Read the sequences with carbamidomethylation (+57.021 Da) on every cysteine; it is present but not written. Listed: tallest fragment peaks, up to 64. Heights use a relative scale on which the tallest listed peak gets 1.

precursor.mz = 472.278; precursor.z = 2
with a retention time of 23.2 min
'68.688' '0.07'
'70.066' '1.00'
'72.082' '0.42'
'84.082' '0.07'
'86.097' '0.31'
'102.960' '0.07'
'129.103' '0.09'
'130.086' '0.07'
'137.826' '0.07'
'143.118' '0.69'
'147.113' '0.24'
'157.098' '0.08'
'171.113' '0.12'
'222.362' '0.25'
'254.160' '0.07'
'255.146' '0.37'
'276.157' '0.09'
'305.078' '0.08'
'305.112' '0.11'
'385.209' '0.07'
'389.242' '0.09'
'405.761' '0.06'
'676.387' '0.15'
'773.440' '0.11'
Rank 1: AVPSSILEK (0.99)
Modified residues: none; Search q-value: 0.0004; Species: Sordaria macrospora; Observed mass: 942.541 Da; Order taken from the database: A1-V2, S4-I6
Peaks accounted for: {"immonium P": 70.066, "immonium V": 72.082, "immonium K-NH3": 84.082, "immonium L/I": 86.097, "y1-H2O": 129.103, "y1-NH3": 130.086, "a2": 143.118, "y1": 147.113, "b2": 171.113, "y2": 276.157, "internal PSSI": 385.209, "y3": 389.242, "y6": 676.387, "y7": 773.440}

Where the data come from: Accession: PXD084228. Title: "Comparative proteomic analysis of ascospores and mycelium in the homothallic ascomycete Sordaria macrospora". The sample was obtained from Sordaria macrospora. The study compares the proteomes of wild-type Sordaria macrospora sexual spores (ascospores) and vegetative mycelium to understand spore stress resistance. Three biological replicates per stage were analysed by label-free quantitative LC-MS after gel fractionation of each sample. Sample conditions: genotype: wild type; medium: SWG medium. Cleavage enzyme: trypsin. The mass spectrometer used was Q Exactive HF, with HCD as the fragmentation method.